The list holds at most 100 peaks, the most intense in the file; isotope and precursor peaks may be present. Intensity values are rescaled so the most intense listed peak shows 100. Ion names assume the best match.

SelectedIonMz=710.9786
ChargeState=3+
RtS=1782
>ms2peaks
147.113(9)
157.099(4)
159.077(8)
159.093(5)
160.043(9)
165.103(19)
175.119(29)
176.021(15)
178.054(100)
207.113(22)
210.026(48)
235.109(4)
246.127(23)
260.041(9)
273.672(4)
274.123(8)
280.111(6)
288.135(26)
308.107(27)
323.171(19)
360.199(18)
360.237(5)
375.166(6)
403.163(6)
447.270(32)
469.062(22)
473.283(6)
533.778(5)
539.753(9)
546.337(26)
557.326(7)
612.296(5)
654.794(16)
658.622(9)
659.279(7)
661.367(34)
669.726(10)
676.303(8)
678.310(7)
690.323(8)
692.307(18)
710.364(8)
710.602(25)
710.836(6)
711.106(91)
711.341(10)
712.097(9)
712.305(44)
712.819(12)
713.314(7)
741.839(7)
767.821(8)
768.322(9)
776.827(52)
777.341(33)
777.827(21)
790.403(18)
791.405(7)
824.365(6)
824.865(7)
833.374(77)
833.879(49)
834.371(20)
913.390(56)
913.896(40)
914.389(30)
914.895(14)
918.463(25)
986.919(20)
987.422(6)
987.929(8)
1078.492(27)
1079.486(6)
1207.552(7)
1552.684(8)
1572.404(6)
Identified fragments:
y1 +R 175.119
y2 +K(+57.02) 360.237
y3 +S 447.270
y4 +V 546.337
y4^2+ 273.672
y5 +D 661.367
y6 +E 790.403
y7 +Q 918.463
y8 +C(+57.02) 1078.492
y8^2+ 539.753
y9 +E 1207.552
y10^2+ +T 654.794
y12 +ED 1552.684
y12^2+ 776.827
y13^2+ +L 833.374
y14^2+ +C(+57.02) 913.390
y15^2+ +F 986.919
b2 +AS 159.077
y12-H2O^2+ 767.821
y12-NH3^2+ 768.322
y13-H2O^2+ 824.365
y13-NH3^2+ 824.865
b3-H2O 288.135
int. SF-CO 207.113
int. SF 235.109
int. C(+57.02)L-CO 246.127
int. C(+57.02)L 274.123
int. FC(+57.02)-CO 280.111
int. FC(+57.02) 308.107
int. C(+57.02)LE 403.163
y6 iso1 791.405
y13^2+ iso1 833.879
y14^2+ iso1 913.896
y15^2+ iso1 987.422
y15^2+ iso2 987.929
y8 iso1 1079.486
ID: ASFC(+57.02)LEDTEC(+57.02)QEDVSK(+57.02)R
How sure: fairly high
PTMs: carbamidomethylation on C4, carbamidomethylation on C10 and carbamidomethylation on K16
Formula: C85H135N25O35S2
Theoretical neutral mass: 2129.8994 Da
Mass error: +6.8 ppm
Intensity explained: 50%
Bond coverage: 14 of 16
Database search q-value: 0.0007
From protein: Lysyl oxidase homolog 3 (LOXL3, P58215)
Position in protein: 635-651
Species: Homo sapiens

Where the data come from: This sample is of Homo sapiens origin. Proteins were digested with trypsin. Tandem mass spectra were obtained by HCD.